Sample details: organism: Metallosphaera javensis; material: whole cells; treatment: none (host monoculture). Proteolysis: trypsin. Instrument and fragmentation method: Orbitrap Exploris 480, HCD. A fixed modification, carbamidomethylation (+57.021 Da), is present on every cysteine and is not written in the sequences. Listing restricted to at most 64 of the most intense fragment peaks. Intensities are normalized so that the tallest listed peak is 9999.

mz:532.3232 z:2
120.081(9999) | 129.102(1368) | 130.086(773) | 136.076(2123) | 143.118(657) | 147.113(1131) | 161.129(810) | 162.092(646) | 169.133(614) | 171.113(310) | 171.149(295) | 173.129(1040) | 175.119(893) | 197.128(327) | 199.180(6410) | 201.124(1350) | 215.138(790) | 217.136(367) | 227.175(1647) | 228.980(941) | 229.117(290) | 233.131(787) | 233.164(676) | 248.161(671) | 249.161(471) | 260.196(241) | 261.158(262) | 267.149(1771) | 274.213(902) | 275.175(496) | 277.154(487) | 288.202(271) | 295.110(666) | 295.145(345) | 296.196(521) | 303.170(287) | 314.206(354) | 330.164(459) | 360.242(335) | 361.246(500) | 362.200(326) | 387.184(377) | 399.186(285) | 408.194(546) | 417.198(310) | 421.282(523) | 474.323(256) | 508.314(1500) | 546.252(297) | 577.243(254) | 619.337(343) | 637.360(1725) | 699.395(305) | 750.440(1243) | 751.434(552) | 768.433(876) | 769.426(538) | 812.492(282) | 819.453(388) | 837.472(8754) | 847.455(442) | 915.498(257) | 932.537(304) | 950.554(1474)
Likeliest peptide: no confident match
Observed mass: 1062.632 Da